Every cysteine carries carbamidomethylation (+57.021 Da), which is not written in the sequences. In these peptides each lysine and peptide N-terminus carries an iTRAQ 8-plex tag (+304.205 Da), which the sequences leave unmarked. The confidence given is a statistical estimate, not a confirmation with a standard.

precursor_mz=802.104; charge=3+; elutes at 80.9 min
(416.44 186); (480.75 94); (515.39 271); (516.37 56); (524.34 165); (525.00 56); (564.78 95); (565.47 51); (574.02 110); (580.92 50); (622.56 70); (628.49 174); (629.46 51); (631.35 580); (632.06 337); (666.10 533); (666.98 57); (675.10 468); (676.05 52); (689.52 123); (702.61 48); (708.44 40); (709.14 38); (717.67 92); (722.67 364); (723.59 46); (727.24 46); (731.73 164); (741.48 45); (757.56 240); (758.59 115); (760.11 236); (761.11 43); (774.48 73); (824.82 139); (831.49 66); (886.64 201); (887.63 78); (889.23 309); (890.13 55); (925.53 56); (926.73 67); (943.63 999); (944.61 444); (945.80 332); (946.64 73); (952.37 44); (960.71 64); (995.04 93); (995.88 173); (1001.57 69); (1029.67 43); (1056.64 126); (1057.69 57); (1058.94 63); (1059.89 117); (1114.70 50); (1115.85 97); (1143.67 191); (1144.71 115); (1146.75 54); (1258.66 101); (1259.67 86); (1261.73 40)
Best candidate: RQLEESVDSLGEELVQLR (confidence 0.99)
Elemental formula: C95[13C]7H174N29[15N]O36 | Backbone bonds with an ion: 14 of 17 | Protein: Kinesin-1 heavy chain (Kif5b, Q2PQA9) | Location: 658-675 | Neutral mass: 2403.290 Da | Residues the ladder does not order: R1-L3, Q16-L17
Interpreted peaks: y3 or b4^2+ at 416.44, b5^2+ at 480.75, y4 at 515.39, y4 isotope at 516.37, b6^2+ at 524.34, b7^2+ at 574.02, y5 at 628.49, y5 isotope at 629.46, b8^2+ at 631.35, b9-18^2+ at 666.10, b9^2+ at 675.10, b3 at 702.61, b10-18^2+ or y13^2+ at 722.67, b10^2+ at 731.73, y6 at 757.56, y6 isotope at 758.59, b11^2+ at 760.11, b12^2+ at 824.82, b4 at 831.49, y7 at 886.64, y7 isotope at 887.63, b13^2+ at 889.23, y8-18 at 925.53, y8 at 943.63, y8 isotope at 944.61, b5 at 960.71, b15^2+ at 995.04, b6-18 at 1029.67, y9 at 1056.64, y9 isotope at 1057.69, b17^2+ at 1115.85, y10 at 1143.67, y10 isotope at 1144.71, b7 at 1146.75, y11 at 1258.66, y11 isotope at 1259.67, b8 at 1261.73

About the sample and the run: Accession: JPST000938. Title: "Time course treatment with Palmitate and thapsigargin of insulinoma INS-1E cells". The sample was sourced from Rattus rattus. The sample: material: INS-1E insulinoma cells; strain: INS-1E. The digesting enzyme was trypsin. Instrument = LTQ Orbitrap Velos; fragmentation = CID. Fragment tolerance: 0.5 m/z.